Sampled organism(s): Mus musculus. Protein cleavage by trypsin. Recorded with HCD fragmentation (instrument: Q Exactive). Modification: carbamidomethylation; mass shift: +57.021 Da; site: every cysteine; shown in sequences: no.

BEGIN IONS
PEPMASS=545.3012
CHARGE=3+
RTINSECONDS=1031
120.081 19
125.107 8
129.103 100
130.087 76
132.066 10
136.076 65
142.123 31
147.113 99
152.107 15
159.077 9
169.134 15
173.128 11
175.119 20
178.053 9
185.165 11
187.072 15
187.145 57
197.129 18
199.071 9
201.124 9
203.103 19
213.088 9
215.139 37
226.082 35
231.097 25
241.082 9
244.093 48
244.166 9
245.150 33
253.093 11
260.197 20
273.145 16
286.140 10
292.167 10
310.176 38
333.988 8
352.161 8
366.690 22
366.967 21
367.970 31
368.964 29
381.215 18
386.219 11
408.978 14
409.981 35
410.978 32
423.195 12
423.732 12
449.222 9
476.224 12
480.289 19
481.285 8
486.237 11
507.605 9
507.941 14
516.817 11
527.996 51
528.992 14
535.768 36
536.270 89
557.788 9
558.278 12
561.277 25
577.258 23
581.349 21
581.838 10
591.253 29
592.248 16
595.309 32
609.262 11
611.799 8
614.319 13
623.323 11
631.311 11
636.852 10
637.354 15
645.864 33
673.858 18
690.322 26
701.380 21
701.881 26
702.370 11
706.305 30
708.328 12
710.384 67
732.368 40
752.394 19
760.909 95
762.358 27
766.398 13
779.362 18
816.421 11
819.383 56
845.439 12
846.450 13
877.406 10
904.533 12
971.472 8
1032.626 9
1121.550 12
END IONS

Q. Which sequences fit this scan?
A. LTEEEKNRLNFLK
Probability: 0.99

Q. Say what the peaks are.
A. imm. F 120.081, y1-H2O 129.103, y1-NH3 130.087, y1 147.113, a2 187.145, b2-H2O 197.129, b2 215.139, y2 260.197, y12³⁺ 507.605, y12³⁺+i 507.941, y8²⁺ 516.817, y9²⁺ 581.349, b10²⁺ 614.319, y10-H2O²⁺ 636.852, y10-NH3²⁺ 637.354, y10²⁺ 645.864, y11-H2O²⁺ 701.380, y11-NH3²⁺ 701.881, y11²⁺ 710.384, y12-NH3²⁺ 752.394, y12²⁺ 760.909, y7 904.533, y8 1032.626